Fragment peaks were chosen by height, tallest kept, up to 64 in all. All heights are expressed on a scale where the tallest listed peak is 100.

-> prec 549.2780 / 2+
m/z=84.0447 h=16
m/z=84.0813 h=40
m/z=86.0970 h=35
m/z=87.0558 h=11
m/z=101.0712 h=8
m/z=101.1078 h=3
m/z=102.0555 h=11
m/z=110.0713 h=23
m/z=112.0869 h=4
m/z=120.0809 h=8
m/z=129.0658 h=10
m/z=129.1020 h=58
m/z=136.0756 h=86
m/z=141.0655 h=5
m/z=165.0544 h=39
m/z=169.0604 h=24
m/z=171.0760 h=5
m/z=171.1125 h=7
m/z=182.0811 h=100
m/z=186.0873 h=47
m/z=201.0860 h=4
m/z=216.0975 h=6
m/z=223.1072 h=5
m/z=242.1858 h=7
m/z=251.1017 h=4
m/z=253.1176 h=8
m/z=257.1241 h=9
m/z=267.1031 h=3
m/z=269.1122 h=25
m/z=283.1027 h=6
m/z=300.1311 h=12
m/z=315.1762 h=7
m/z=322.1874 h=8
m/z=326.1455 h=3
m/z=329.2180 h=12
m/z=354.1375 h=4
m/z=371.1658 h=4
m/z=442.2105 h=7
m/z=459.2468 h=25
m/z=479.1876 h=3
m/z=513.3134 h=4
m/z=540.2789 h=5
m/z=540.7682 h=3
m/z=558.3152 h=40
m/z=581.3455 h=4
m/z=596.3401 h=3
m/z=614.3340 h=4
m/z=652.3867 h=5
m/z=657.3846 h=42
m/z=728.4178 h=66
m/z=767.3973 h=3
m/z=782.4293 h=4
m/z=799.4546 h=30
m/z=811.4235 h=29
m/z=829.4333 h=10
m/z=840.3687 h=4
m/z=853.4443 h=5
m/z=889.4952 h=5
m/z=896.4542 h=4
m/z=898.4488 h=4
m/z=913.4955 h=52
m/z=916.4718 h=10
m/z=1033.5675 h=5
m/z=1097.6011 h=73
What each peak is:
182.0811: y1 +Y
269.1122: y2 +S
242.1858: b2 +KL
329.2180: b3 +S
829.4333: b8
916.4718: b9 +S
251.1017: y2-H2O
596.3401: b6-H2O
811.4235: b8-H2O
101.1078: a1
540.7682: prec-NH3^2
84.0813: K-NH3 immonium
86.0970: L/I immonium
87.0558: N immonium
136.0756: Y immonium
Plausible peptides:
#1 KLSPTSNTSY | 90%
Mods: none
Chemical formula: C47H76N12O18
Monoisotopic mass: 1096.5401 Da
Error: +1.3 ppm
Explained intensity: 34%
Backbone bonds with an ion: 4 of 9
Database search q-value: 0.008
Observed mass: 1096.541 Da
Order not fixed by the main ion series: K1-L2, P4-T8
Likely co-fragmented peptide: GQNAAVVHRF (2+, m/z 549.80): b2 186.0873, b3 300.1311, y2 322.1874, b4 371.1658, y3 459.2468, y4 558.3152, y5 657.3846, y6 728.4178, y7 799.4546, y8 913.4955

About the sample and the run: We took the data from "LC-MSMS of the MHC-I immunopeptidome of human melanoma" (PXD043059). The sample was sourced from Homo sapiens. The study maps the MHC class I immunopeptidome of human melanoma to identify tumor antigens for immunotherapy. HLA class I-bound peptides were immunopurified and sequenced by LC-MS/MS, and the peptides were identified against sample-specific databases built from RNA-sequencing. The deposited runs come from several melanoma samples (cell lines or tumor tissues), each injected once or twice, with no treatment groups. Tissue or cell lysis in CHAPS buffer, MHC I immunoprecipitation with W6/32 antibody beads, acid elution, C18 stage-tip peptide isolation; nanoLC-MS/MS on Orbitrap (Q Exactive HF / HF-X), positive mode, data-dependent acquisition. Experimental condition: extract: MHC class I immunoprecipitated peptides. Protease: none.